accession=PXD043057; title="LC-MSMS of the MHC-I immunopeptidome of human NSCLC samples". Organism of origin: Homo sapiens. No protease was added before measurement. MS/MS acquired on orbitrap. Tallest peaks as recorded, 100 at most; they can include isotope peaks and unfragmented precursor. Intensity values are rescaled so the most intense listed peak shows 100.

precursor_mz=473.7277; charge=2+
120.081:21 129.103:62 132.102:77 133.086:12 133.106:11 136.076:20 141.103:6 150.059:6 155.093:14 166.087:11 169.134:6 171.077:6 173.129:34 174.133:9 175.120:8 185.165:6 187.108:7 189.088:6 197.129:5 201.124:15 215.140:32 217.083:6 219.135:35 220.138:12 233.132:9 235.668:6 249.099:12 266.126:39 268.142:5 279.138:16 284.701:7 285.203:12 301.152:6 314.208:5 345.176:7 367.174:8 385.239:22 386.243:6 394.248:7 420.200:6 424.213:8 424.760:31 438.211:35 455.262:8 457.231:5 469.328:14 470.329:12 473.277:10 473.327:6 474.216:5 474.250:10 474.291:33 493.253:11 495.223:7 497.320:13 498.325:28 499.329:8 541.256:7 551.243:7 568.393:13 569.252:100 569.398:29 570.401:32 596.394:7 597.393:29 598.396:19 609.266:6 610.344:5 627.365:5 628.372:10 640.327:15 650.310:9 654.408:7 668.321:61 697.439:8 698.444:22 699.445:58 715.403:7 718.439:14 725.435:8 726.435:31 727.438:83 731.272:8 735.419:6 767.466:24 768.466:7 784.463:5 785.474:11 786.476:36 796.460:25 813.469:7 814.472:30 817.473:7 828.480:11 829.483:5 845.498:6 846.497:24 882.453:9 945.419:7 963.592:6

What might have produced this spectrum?
HQTAMVM[Oxidation]I [very strong]

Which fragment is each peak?
132.102 -> y1, 133.106 -> y1 13C, 215.140 -> y2-64, 249.099 -> b2-17, 266.126 -> b2, 279.138 -> y2, 301.152 -> int. QTA, 314.208 -> y3-64, 367.174 -> b3, 420.200 -> b4-18, 438.211 -> b4, 541.256 -> a5, 551.243 -> b5-18, 569.252 -> b5, 640.327 -> a6, 650.310 -> b6-18, 668.321 -> b6

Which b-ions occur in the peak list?
b2, b3, b4, b5 and b6.

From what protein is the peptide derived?
Cullin-3 (CUL3, Q13618), residues 112 to 119.

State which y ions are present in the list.
y1 and y2.

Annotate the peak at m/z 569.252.
The peak at m/z 569.252 is the ion b5, which here means the first 5 residues (HQTAM), charge 1+.